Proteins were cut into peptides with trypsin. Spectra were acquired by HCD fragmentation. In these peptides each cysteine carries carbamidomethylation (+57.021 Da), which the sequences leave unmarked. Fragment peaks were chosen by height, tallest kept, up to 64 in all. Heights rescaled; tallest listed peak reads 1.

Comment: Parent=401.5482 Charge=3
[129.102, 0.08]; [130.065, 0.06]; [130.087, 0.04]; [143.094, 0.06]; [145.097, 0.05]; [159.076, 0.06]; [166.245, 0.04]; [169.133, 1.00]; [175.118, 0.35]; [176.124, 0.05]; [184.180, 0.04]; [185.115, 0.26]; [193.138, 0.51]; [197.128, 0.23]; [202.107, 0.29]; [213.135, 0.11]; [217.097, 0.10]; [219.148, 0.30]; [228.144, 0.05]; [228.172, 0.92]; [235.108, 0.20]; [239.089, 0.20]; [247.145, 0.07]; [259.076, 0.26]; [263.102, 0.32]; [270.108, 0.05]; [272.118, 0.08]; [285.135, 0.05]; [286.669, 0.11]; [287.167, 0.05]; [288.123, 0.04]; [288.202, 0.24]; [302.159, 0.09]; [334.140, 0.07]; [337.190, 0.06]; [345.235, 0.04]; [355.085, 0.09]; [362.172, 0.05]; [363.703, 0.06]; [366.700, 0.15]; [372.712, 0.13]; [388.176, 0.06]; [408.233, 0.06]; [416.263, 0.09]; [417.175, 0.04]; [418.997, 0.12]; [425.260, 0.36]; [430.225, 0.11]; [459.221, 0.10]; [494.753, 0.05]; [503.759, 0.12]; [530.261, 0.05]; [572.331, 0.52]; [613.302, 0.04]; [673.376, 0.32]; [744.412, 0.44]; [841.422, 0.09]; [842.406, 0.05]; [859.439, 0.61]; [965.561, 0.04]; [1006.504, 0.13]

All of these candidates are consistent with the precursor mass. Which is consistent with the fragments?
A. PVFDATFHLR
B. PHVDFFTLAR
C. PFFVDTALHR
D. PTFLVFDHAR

A

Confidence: 99%
Fragment matches:
169.133	a2
175.118	y1
197.128	b2
213.135	y3++
219.148	VF-CO internal
235.108	FD-CO internal
247.145	VF internal
263.102	FD internal
285.135	FH internal
286.669	y4++
288.202	y2
334.140	FDA internal
337.190	y5++
362.172	VFD internal
363.703	y6-H2O++
372.712	y6++
408.233	y3-NH3
425.260	y3
430.225	y7++
459.221	b4
494.753	y8-H2O++
503.759	y8++
530.261	b5
572.331	y4
613.302	b6-H2O
673.376	y5
744.412	y6
841.422	y7-H2O
842.406	y7-NH3
859.439	y7
1006.504	y8